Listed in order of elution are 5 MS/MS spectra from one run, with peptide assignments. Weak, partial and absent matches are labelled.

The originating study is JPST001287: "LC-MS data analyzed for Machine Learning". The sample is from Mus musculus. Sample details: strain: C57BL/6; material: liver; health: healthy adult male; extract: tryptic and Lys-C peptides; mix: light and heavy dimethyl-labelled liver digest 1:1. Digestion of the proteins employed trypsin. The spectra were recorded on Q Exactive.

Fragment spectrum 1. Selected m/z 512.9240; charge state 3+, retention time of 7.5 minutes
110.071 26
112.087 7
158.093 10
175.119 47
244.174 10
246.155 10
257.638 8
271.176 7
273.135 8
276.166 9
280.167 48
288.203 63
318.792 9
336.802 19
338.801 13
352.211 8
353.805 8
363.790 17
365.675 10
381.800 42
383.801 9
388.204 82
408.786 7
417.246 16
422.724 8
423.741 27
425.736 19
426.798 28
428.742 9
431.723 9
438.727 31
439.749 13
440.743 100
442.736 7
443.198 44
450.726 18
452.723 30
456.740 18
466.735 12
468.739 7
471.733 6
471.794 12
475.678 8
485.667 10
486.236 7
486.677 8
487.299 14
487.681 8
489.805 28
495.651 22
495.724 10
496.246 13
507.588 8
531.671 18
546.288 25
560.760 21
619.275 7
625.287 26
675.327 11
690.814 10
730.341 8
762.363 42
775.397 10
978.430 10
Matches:
  (+28.03)-KMK(+28.03)DTDSEEEIR (fair)
  K(+28.03)MK(+28.03)DTDSEEEIR (speculative)
The fragments leave the site open.
Fragment annotation (best match): 388.204 b6 2+ | 288.203 y2 | 280.167 b4 2+ | 175.119 y1 | 762.363 y6 | 625.287 b10 2+ | 546.288 y4 | 560.760 b9 2+ | 417.246 y3 | 496.246 b8 2+ | 675.327 y5 | 158.093 y1-NH3 | 775.397 b6 | 978.430 y8 | 690.814 y11 2+ | 431.723 b7 2+ | 271.176 y2-NH3 | 112.087 R-NH3 immonium

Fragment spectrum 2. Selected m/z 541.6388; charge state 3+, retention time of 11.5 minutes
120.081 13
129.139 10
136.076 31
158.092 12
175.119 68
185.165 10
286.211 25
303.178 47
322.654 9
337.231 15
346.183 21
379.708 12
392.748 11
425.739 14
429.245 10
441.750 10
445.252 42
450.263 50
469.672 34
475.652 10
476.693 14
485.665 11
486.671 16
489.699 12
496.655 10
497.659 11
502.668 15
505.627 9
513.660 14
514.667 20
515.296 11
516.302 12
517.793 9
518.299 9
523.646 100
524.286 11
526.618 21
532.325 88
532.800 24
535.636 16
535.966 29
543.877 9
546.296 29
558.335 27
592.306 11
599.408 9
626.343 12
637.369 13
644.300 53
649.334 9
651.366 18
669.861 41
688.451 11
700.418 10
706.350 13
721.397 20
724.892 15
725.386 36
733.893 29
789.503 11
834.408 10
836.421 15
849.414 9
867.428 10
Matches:
  K(+28.03)QSGYGGQTK(+28.03)PIFR (fair)
  (+28.03)-KQSGYGGQTK(+28.03)PIFR (speculative)
The fragments leave the site open.
Fragment annotation (best match): 532.325 y4 | 175.119 y1 | 669.861 y12 2+ | 725.386 y13-NH3 2+ | 136.076 Y immonium | 546.296 b10 2+ | 733.893 y13 2+ | 535.966 precursor-NH3 3+ | 651.366 b12 2+ | 535.636 precursor-H2O 3+ | 724.892 b13 2+ | 120.081 F immonium | 706.350 b7 | 158.092 y1-NH3 | 516.302 y9 2+ | 626.343 y11 2+ | 688.451 y5 | 592.306 b5 | 515.296 y4-NH3 | 789.503 y6 | 834.408 b8 | 429.245 b4 | 129.139 a1 | 649.334 b6

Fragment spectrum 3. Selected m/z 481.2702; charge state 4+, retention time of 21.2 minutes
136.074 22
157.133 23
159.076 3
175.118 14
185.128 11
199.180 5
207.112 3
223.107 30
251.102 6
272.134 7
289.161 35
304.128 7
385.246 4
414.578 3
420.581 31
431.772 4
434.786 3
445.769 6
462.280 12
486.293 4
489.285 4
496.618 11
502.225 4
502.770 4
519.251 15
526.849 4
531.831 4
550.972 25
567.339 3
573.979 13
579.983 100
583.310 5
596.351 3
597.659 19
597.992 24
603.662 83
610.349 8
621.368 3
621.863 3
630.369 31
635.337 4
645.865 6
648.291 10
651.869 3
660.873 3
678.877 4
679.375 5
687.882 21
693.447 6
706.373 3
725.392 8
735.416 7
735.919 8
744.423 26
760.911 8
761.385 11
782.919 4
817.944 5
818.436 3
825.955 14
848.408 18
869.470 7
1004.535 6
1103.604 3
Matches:
  LASYLDK(+28.03)VK(+28.03)SLETENR (good)
Share of listed intensity explained: 75%
Backbone bonds with an ion: 13 of 15
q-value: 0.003
Fragment annotation: 579.983 y14 3+ | 603.662 y15 3+ | 289.161 y2 | 420.581 y10 3+ | 630.369 y10 2+ | 223.107 SY-CO internal | 744.423 y12 2+ | 550.972 y13 3+ | 157.133 a2 | 136.074 Y immonium | 687.882 y11 2+ | 848.408 y7 | 519.251 y4 | 825.955 y13 2+ | 175.118 y1 | 496.618 y12 3+ | 185.128 b2 | 648.291 y5 | 735.919 y12-H2O 2+ isotope | 735.416 y12-H2O 2+ | 272.134 y2-NH3 | 869.470 y14 2+ | 1004.535 y8 | 251.102 SY internal | 679.375 y11-NH3 2+ | 678.877 y11-H2O 2+ | 385.246 LDK(+28.03) internal | 502.770 y8 2+ | 502.225 y4-NH3 | 486.293 K(+28.03)SLE internal | 159.076 AS internal | 1103.604 y9 | 621.368 y10-H2O 2+

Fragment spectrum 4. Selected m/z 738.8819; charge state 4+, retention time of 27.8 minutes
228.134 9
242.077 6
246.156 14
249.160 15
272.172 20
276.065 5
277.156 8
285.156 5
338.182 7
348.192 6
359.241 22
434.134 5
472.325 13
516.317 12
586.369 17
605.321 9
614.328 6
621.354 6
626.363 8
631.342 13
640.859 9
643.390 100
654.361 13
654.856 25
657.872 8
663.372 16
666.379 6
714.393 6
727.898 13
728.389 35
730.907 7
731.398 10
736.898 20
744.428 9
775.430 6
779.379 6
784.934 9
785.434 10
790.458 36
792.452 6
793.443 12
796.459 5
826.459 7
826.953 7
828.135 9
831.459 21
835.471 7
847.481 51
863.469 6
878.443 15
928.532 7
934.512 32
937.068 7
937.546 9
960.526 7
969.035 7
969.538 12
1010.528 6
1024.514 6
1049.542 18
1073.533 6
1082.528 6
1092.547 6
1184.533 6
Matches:
  QVVSHLQDK(+28.03)YVFITGC(+57.02)DSGFGNLLAR (fair)
Fragment annotation: 643.390 y6 | 847.481 y8 | 790.458 y7 | 728.389 b12-NH3 2+ | 934.512 y9 | 654.856 b11-NH3 2+ | 359.241 y3 | 736.898 b12 2+ | 1049.542 y10 | 586.369 y5 | 663.372 b11 2+ | 246.156 y2 | 472.325 y4 | 727.898 b12-H2O 2+ | 654.361 b11-H2O 2+ | 793.443 b13 2+ | 785.434 b13-NH3 2+ isotope | 605.321 b10-NH3 2+ | 228.134 b2 | 784.934 b13-NH3 2+ | 626.363 y6-NH3 | 338.182 SHL internal | 863.469 b15-H2O 2+ | 276.065 C(+57.02)D internal | 434.134 TGC(+57.02)D internal | 285.156 GNL internal

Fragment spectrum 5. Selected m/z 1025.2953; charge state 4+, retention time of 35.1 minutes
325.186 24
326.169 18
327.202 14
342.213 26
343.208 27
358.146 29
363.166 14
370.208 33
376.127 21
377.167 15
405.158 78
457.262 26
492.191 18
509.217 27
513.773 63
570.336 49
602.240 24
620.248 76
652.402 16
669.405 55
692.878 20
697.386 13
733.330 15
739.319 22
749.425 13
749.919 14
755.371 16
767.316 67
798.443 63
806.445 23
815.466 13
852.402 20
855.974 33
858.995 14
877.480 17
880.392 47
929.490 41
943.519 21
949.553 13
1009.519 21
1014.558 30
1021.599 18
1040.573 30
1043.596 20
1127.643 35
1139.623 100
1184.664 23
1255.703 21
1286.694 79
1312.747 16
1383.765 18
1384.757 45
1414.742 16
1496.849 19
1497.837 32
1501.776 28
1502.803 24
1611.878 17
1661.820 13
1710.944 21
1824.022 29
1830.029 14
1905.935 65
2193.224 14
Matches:
  GQALPEVVAK(+28.03)YQALGAELNVLPFC(+57.02)SQFIPMEVINAPR (fair)
Fragment annotation: 1139.623 y10 | 1286.694 y11 | 405.158 PFC(+57.02) internal | 620.248 PFC(+57.02)SQ internal | 767.316 PFC(+57.02)SQF internal | 1905.935 y16 | 798.443 y7 | 513.773 y9 2+ | 669.405 y6 | 570.336 y5 | 929.490 y8 | 370.208 b4 | 1040.573 b20 2+ | 1501.776 y13 | 343.208 y3 | 342.213 a4 | 1184.664 b11 | 1009.519 y9-NH3 | 376.127 C(+57.02)SQ internal | 1496.849 b14 | 1383.765 b13 | 492.191 PFC(+57.02)S internal | 326.169 PEV internal | 1021.599 b10 | 877.480 b17 2+ | 1414.742 y12 | 652.402 PEVVAK(+28.03) internal | 2193.224 b21 | 363.166 YQA internal | 327.202 LNV internal | 1661.820 y14